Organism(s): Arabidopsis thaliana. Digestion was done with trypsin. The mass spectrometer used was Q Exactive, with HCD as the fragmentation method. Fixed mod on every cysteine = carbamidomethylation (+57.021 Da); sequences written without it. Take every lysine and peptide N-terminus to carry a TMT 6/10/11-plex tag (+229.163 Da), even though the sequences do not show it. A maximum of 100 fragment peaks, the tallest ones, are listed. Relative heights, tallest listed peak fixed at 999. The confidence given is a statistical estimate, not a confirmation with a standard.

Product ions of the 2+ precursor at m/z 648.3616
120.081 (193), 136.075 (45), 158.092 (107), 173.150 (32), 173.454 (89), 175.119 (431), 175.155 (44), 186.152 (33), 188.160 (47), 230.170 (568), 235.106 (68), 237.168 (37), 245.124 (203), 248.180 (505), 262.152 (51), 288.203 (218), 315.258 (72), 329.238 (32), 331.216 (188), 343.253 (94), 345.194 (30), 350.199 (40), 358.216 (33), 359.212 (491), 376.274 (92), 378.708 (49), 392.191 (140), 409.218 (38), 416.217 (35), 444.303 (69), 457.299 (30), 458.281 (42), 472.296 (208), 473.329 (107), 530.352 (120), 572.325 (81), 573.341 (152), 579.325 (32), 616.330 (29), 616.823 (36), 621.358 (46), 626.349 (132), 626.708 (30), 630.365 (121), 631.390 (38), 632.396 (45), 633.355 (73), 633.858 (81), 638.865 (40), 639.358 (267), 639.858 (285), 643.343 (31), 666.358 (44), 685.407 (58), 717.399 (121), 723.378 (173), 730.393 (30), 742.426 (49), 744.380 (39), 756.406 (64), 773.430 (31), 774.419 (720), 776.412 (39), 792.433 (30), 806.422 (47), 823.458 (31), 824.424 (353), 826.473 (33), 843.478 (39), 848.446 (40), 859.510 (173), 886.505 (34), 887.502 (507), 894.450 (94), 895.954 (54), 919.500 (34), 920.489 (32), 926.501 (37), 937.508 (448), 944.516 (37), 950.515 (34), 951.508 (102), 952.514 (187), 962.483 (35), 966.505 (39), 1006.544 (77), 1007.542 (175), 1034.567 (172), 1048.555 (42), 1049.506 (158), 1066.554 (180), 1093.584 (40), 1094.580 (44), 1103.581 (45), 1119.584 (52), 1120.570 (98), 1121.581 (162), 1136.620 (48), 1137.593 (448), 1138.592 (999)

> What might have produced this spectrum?
EITGSGIFSR
Conf.: 0.99

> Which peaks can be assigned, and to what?
120.081 is immonium F | 158.092 is y1-NH3 | 175.119 is y1 | 230.170 is whole tag | 235.106 is internal FS | 245.124 is y2-NH3 | 262.152 is y2 | 331.216 is a1 | 359.212 is b1 | 392.191 is y3-NH3 | 409.218 is y3 | 444.303 is a2 | 472.296 is b2 | 573.341 is b3 | 579.325 is y5 | 630.365 is b4 | 639.358 is prec-H2O 2+ | 639.858 is prec-H2O 2+ isotope | 666.358 is y6 | 717.399 is b5 | 723.378 is y7 | 756.406 is b6-H2O | 774.419 is b6 | 806.422 is y8-H2O | 824.424 is y8 | 859.510 is a7 | 887.502 is b7 | 919.500 is y9-H2O | 920.489 is y9-NH3 | 937.508 is y9 | 1034.567 is b8 | 1103.581 is b9-H2O

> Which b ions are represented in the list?
b1, b2, b3, b4, b5, b6, b7 and b8.

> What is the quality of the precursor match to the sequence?
Error +0.2 ppm vs. calculated m/z 648.3615.

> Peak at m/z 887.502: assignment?
For m/z 887.502, the assignment is b7: the first 7 residues (EITGSGI), charge 1+.